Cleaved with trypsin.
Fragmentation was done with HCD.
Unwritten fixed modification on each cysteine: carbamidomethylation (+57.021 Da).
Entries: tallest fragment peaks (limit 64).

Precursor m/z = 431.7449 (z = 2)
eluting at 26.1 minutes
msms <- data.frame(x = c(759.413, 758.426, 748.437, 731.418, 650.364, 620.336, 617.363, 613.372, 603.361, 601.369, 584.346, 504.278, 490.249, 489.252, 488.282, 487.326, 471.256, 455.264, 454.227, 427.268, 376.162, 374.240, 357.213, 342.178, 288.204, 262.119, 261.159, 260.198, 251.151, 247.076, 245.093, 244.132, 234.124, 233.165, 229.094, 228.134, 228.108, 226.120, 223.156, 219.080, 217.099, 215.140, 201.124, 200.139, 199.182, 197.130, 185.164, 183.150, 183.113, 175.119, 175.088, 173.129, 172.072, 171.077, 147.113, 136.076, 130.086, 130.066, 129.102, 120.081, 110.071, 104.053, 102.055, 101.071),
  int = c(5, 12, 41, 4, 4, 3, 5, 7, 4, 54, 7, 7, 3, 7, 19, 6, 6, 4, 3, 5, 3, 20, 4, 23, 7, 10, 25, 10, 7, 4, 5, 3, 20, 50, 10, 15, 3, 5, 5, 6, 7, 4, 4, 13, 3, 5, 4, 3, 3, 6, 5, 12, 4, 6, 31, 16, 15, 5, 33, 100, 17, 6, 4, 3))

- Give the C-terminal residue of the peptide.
  Lysine (K).

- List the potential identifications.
  NFNILNK
Assignment confidence: very likely
Next best: none

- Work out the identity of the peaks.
  immonium F	120.08
y1-H2O	129.10
y1-NH3	130.09
y1	147.11
NI-CO internal	200.14
NI internal	228.13
a2	234.12
y2-NH3	244.13
b2-NH3	245.09
y2	261.16
b2	262.12
y3-NH3	357.21
y3	374.24
b3	376.16
NILN internal	455.26
y4	487.33
b4	489.25
y5-NH3	584.35
y5	601.37
y6-NH3	731.42
y6	748.44

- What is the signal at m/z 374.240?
  The ion at m/z 374.240 is y3, corresponding to the last 3 residues (LNK), charge 1+.

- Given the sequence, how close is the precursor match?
  Using the theoretical m/z of 431.7427, one obtains an error of +5.1 ppm.